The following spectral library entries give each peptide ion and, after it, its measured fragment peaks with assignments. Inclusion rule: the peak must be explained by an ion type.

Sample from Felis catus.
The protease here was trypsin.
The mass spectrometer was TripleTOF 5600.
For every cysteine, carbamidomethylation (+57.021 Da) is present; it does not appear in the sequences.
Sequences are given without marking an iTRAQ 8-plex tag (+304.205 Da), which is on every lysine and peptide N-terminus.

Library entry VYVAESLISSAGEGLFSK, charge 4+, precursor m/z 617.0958
{136.077, 28} [imm. Y]
{173.128, 13} [internal SL-CO]
{187.070, 18} [internal GE]
{201.085, 13} [internal AE]
{201.124, 16} [internal SL]
{244.091, 17} [internal GEG]
{305.214, 26} [intact tag]
{404.276, 100} [b1]
{451.319, 96} [y1]
{538.344, 100} [y2]
{567.338, 75} [b2]
{666.421, 40} [b3]
{685.416, 58} [y3]
{737.449, 52} [b4]
{855.538, 15} [y5]
{866.500, 24} [b5]
{935.527, 48} [b6-H2O]
{953.521, 9} [b6]
{1048.610, 14} [b7-H2O]
Confidence: secure

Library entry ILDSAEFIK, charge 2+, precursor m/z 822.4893
{305.209, 44} [intact tag]
{418.294, 100} [b1]
{451.319, 74} [y1]
{531.377, 18} [b2]
{646.418, 43} [b3]
{711.467, 23} [y3]
{786.460, 15} [b5-H2O]
{804.463, 25} [b5]
{933.523, 35} [b6]
{998.560, 14} [y6]
{1080.588, 15} [b7]
{1113.596, 21} [y7]
Confidence: secure

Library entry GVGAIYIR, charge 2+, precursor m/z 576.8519
{136.077, 83} [imm. Y]
{158.094, 22} [y1-NH3]
{175.121, 95} [y1]
{288.205, 27} [y2]
{305.207, 19} [intact tag]
{362.230, 100} [b1]
{433.308, 21} [a2]
{451.261, 19} [y3]
{518.326, 37} [b3]
{589.349, 68} [b4]
{692.396, 61} [y6]
{702.435, 51} [b5]
{865.501, 27} [b6]
Confidence: secure